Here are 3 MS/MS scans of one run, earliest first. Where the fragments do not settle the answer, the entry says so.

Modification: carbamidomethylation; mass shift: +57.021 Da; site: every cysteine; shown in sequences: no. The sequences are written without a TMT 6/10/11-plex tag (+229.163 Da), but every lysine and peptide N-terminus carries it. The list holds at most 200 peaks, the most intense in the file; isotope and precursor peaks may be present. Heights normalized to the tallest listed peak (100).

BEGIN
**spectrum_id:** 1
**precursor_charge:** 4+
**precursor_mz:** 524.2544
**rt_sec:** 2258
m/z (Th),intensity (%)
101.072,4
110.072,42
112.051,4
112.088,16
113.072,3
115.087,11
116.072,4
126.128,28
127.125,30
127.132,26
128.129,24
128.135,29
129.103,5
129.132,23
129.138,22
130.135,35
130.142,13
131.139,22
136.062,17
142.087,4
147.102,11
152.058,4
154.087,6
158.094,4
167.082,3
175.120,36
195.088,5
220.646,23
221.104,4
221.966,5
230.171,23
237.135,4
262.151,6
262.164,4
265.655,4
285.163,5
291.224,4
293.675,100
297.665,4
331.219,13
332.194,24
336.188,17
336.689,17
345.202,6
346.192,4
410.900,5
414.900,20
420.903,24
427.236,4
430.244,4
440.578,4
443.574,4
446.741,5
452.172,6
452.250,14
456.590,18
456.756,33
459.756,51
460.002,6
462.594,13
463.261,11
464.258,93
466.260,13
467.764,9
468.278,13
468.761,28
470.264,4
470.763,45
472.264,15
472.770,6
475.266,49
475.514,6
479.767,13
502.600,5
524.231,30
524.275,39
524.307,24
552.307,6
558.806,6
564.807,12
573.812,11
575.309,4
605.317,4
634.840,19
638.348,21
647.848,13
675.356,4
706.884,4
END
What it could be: unassigned
Precursor neutral mass: 2092.988 Da

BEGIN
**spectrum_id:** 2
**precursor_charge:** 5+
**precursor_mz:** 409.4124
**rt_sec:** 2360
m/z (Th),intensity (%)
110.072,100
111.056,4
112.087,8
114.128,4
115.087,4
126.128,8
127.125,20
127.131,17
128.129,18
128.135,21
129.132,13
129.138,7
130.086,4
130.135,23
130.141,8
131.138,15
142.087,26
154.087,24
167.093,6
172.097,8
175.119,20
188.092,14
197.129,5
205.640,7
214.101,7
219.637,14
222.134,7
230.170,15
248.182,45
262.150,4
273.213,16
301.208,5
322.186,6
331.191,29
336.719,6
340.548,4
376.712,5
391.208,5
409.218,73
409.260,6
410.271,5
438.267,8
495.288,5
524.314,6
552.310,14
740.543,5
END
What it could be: none found
Precursor neutral mass: 2042.026 Da

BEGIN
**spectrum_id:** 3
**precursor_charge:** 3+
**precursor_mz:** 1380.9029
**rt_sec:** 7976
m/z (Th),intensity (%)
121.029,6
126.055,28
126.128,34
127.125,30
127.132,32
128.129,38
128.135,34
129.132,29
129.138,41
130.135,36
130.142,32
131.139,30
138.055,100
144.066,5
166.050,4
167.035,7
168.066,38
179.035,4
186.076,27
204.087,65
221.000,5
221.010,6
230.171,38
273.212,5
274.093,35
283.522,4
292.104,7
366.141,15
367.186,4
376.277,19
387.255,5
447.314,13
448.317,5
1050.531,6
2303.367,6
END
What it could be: no confident match
Precursor neutral mass: 4139.687 Da

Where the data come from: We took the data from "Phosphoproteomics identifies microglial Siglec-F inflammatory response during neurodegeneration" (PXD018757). The sample derives from Mus musculus. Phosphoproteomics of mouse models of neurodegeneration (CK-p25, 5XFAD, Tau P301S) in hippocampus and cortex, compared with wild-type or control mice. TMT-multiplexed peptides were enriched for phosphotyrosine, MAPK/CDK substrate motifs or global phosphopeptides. Sample details: method: TMT labelled, phosphopeptide enrichment, LC-MS/MS. Digest: trypsin. Fragmented by HCD.